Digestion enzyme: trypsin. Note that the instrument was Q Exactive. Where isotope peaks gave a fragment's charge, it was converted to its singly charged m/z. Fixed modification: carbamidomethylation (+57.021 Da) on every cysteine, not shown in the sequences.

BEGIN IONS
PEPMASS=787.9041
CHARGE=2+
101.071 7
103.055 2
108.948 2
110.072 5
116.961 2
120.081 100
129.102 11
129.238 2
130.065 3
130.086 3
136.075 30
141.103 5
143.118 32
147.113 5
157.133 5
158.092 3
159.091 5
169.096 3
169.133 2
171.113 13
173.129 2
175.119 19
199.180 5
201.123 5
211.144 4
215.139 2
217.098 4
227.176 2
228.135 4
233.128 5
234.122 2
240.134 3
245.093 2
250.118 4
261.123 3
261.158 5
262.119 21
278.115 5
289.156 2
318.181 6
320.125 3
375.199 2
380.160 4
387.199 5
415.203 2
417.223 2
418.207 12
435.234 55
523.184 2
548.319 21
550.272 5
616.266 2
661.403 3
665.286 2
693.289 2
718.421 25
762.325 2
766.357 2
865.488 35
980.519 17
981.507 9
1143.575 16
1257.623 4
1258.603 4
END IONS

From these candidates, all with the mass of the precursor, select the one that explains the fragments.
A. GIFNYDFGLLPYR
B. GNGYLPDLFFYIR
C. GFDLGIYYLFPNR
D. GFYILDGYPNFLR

Option A: GIFNYDFGLLPYR. Compare the matched b and y ions: 11 for A, 1 for B, 2 for C and 1 for D.

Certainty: secure, 99%
Interpreted peaks: 120.081 imm F; 136.075 imm Y; 143.118 a2; 158.092 y1-NH3; 171.113 b2; 175.119 y1; 199.180 int. LL-CO; 211.144 int. LP; 227.176 int. LL; 233.128 int. PY-CO; 234.122 int. FN-CO; 250.118 int. NY-CO; 261.123 int. PY; 261.158 int. IF; 262.119 int. FN; 278.115 int. NY; 318.181 b3; 320.125 int. DFG; 375.199 int. IFN; 417.223 y3-H2O; 418.207 y3-NH3; 435.234 y3; 548.319 y4; 661.403 y5; 693.289 b6-NH3; 718.421 y6; 865.488 y7; 980.519 y8; 1143.575 y9; 1257.623 y10